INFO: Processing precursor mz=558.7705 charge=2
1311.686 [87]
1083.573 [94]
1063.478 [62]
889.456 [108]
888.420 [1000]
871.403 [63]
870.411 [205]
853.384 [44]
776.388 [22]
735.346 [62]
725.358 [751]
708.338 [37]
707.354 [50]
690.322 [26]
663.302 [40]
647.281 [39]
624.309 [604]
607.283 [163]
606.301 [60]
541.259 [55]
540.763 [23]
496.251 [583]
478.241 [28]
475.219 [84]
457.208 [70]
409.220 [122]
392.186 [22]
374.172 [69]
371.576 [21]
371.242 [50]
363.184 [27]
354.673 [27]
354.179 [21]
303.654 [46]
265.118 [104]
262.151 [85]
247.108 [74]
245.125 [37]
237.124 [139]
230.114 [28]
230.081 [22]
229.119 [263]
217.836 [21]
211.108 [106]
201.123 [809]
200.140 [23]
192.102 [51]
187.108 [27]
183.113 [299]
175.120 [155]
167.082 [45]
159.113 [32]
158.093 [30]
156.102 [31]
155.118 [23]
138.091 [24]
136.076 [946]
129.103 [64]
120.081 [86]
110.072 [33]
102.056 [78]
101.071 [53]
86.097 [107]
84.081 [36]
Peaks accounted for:
y1 +R: 175.120
y2 +S: 262.151
y3 +F: 409.220
y4 +S: 496.251
y5 +Q: 624.309
y6 +T: 725.358
y6²⁺: 363.184
y7 +Y: 888.420
b2 +EV: 229.119
b3 +Y: 392.186
y1-NH3: 158.093
y2-NH3: 245.125
y4-H2O: 478.241
y5-H2O: 606.301
y5-NH3: 607.283
y5-H2O²⁺: 303.654
y6-H2O: 707.354
y6-NH3: 708.338
y6-H2O²⁺: 354.179
y6-NH3²⁺: 354.673
y7-H2O: 870.411
y7-NH3: 871.403
b2-H2O: 211.108
b3-H2O: 374.172
b4-H2O: 475.219
a1: 102.056
a2: 201.123
TQ internal: 230.114
YT-CO internal: 237.124
YT-H2O internal: 247.108
YT internal: 265.118
imm Q: 101.071
imm F: 120.081
imm Y: 136.076
Peptide matches:
* EVYTQSFSR: very strong
Modified residues: none; Theoretical neutral mass: 1115.5247 Da; Mass error: +1.5 ppm; Matched intensity: 81%; Backbone bonds with an ion: 7 of 8; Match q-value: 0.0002; From protein: GPI-anchor transamidase component GPAA1 (GPAA1, O43292); Residues: 102-110; Taxon: Homo sapiens

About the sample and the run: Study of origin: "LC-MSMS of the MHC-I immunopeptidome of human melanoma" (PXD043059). The sample was prepared from Homo sapiens. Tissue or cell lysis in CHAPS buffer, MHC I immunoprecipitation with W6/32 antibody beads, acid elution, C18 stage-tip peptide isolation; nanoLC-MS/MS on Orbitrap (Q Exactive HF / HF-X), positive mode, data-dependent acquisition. Experimental condition: extract: MHC class I immunoprecipitated peptides. The samples were not digested with a protease.